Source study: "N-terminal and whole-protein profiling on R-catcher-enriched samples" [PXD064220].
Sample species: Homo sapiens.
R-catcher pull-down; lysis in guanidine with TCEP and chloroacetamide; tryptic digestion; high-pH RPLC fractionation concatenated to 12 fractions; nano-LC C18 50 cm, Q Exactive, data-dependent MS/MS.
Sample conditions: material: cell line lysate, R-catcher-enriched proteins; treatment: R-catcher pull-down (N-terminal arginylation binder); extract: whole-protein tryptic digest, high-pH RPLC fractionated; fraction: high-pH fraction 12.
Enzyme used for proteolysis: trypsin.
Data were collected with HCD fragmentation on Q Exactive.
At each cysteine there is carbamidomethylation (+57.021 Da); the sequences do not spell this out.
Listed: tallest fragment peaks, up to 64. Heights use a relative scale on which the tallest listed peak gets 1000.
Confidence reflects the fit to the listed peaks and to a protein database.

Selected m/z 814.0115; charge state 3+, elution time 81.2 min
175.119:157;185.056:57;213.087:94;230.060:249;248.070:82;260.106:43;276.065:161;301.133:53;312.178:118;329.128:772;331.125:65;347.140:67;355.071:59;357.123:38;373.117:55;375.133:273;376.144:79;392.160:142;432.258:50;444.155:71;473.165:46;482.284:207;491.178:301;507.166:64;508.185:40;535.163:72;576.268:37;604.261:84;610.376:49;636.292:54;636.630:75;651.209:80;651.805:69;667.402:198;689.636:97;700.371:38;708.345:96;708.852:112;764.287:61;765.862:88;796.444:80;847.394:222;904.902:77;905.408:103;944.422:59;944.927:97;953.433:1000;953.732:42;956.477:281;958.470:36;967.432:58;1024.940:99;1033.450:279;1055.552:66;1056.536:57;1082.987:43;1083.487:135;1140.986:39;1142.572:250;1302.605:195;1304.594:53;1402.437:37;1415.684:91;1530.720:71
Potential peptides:
* [Formyl]-CSVCPDYDLCSVCEGKGLHR (prob. 65%)
* CS[Formyl]VCPDYDLCSVCEGKGLHR (prob. 20%)
* another sequence or form (prob. 15%)
Organism: Homo sapiens
Measured neutral mass: 2439.013 Da
Annotation for the leading candidate: 175.119 (y1), 213.087 (internal PD), 248.070 (a2), 260.106 (internal VC), 276.065 (b2), 312.178 (y2), 347.140 (a3), 357.123 (b3-H2O), 373.117 (internal CPD), 375.133 (b3), 482.284 (y4), 491.178 (internal PDYD), 507.166 (a4), 535.163 (b4), 604.261 (internal PDYDL), 610.376 (y5), 651.805 (y11++), 667.402 (y6), 708.345 (y12++), 708.852 (y12++ isotope), 764.287 (internal PDYDLC), 765.862 (y13++), 796.444 (y7), 847.394 (y14++), 904.902 (y15++), 905.408 (y15++ isotope), 944.422 (y16-H2O++), 944.927 (y16-NH3++), 953.433 (y16++), 956.477 (y8), 1024.940 (y17-NH3++), 1033.450 (y17++), 1055.552 (y9), 1082.987 (y18++), 1142.572 (y10), 1302.605 (y11), 1415.684 (y12), 1530.720 (y13)